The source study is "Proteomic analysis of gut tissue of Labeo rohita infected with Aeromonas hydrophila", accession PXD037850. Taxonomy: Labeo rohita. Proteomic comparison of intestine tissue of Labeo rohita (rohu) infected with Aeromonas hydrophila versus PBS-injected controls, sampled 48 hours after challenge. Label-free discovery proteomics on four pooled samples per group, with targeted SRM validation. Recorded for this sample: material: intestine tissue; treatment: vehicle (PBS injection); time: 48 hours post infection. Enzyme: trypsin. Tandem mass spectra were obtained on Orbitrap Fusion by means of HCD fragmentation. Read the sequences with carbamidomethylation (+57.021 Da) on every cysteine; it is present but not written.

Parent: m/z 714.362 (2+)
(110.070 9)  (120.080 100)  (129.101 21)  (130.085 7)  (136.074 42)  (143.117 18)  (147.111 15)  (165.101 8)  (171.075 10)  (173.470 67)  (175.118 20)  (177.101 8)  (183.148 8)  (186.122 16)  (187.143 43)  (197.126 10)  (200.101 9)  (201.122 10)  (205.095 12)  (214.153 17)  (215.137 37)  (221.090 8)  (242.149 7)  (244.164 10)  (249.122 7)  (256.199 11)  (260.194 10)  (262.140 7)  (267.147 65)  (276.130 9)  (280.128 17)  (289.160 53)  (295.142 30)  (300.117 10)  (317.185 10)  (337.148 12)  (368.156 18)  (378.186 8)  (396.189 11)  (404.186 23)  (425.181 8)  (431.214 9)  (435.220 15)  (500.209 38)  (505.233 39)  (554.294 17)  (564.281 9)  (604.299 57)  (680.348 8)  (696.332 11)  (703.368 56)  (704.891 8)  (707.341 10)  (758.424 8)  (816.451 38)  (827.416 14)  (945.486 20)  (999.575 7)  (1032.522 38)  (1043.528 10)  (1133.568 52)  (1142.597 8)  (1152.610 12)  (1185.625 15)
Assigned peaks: 175.118 y1, 289.160 y3, 404.186 y4, 505.233 y5, 604.299 y6, 703.368 y7, 816.451 y8, 945.486 y9, 1032.522 y10, 1133.568 y11, 295.142 b2, 396.189 b3, 707.341 b6-H2O, 267.147 a2, 201.122 int. VT, 249.122 int. FT, 120.080 F immonium
Candidate peptides:
  FFTSELVVTN[Deamidated]GGR 99%
Mods: deamidation on N10
Chemical formula: C64H98N16O21
Explained intensity: 48%
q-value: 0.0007
Protein: Vitelline membrane outer layer 1-like protein (ROHU_009580, A0A498M278)
Position in protein: 35-47
Taxon: Labeo rohita